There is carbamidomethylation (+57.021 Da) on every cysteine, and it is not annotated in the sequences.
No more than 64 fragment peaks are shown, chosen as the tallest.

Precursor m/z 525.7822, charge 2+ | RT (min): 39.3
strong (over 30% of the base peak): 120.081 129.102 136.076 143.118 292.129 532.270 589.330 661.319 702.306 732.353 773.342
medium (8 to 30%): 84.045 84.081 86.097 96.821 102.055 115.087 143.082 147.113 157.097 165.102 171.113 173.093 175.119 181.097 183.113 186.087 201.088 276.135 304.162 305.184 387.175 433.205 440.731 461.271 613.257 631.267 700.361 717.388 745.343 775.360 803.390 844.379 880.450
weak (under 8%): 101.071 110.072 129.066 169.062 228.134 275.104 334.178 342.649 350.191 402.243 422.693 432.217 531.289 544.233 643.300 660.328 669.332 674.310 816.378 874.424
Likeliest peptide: AVYQGAGVSAK - 0.99
Mods: none
Formula: C46H75N13O15
Error: -0.7 ppm
Explained intensity: 40%
Backbone bonds with an ion: 6 of 10
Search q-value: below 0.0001
Source protein: Dipeptide-binding protein (dppA, P23847)
Location: 325-335
Neutral mass: 1049.550 Da
Annotated peaks: 136.076: imm. Y; 589.330: y7; 143.118: a2; 129.102: y1-H2O; 171.113: b2; 880.450: y9; 700.361: y8-NH3; 717.388: y8; 186.087: GAG internal; 305.184: y3; 84.081: imm. K-NH3; 84.045: imm. Q-NH3; 440.731: y9²⁺; 461.271: y5; 147.113: y1; 228.134: AGV internal; 101.071: imm. Q; 432.217: y9-NH3²⁺; 334.178: b3; 816.378: b9-NH3; 350.191: y8-H2O²⁺
Apparently also in the isolation window: REEESAAAAEVEER [z=3] - 175.119: y1; 304.162: y2; 433.205: y3; 532.270: y4; 544.233: b4; 631.267: b5; 661.319: y5; 702.306: b6; 732.353: y6; 773.342: b7; 803.390: y7; 844.379: b8; 874.424: y8

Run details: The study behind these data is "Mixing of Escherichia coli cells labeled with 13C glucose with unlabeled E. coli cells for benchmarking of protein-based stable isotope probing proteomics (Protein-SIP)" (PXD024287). Species sampled: Escherichia coli. Sample details: strain: K-12; material: cell pellet; medium: M9 minimal medium with glucose. The peptides come from proteins digested with trypsin. Mass spectrometer: Q Exactive Plus. Fragmentation method: HCD.